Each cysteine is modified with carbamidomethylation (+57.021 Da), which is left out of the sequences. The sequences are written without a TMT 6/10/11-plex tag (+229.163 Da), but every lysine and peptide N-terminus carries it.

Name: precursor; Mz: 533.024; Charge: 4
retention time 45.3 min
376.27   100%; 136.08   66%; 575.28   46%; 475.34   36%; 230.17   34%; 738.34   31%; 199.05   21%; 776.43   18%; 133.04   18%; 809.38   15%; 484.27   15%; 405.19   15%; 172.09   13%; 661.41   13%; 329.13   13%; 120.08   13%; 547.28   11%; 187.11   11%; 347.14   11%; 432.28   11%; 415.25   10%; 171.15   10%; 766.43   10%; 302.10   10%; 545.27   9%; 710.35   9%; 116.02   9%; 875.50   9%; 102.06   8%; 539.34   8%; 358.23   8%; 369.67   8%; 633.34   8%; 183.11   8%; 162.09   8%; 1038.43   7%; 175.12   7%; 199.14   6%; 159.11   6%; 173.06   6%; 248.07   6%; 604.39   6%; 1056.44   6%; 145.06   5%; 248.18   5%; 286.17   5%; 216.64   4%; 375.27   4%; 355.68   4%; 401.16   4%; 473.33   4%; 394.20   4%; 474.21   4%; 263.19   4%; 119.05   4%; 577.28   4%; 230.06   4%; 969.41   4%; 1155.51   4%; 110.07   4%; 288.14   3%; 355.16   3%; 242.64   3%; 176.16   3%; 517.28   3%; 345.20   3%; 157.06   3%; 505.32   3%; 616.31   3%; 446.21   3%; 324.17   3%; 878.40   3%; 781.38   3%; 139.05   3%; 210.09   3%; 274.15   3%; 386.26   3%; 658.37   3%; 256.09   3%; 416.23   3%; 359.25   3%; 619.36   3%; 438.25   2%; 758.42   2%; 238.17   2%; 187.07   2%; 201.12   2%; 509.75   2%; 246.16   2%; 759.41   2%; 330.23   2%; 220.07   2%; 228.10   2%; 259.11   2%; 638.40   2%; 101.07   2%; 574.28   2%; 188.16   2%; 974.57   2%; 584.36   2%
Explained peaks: 376.27 y1, 475.34 y2, 238.17 y2(2+), 604.39 y3, 661.41 y4, 776.43 y5, 875.50 y6, 438.25 y6(2+), 974.57 y7, 358.23 b1, 415.25 b2, 575.28 b3, 738.34 b4, 809.38 b5, 969.41 b6, 1056.44 b7, 1155.51 b8, 359.25 y1-NH3, 758.42 y5-H2O, 759.41 y5-NH3, 1038.43 b7-H2O, 330.23 a1, 547.28 a3, 710.35 a4, 781.38 a5, 145.06 internal DG-CO, 159.11 internal SV-CO, 171.15 internal VV-CO, 173.06 internal DG, 187.07 internal GE, 187.11 internal SV, 199.14 internal VV, 220.07 internal CS-CO, 230.06 internal CS-H2O, 248.07 internal CS, 286.17 internal SVV, 302.10 internal DGE, 329.13 internal CSV-H2O, 347.14 internal CSV, 401.16 internal VDGE, 446.21 internal CSVV, 101.07 immonium Q, 102.06 immonium E, 133.04 immonium C(cam), 136.08 immonium Y, 230.17 cleaved tag
Possible identities:
- QGCYACSVVVDGEVK: 99%
Mods: only the fixed ones | Backbone bonds with an ion: 14 of 14 | Protein: Phosphatidylinositol 3-kinase regulatory subunit alpha (Pik3r1, P26450) | Position in protein: 654-668 | Protein's organism: Mus musculus | Observed mass: 2128.067 Da | Stretches of unproven order: none

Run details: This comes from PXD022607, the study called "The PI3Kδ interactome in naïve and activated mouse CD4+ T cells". The sample was sourced from Mus musculus. The sample: material: CD4+ T cell blasts; extract: streptavidin affinity purification; mixed: p110δ-AviTag vs control pull-down, unstimulated vs TCR-stimulated. Digestion was done with trypsin. Spectra were acquired by HCD fragmentation; the instrument was Q Exactive Plus.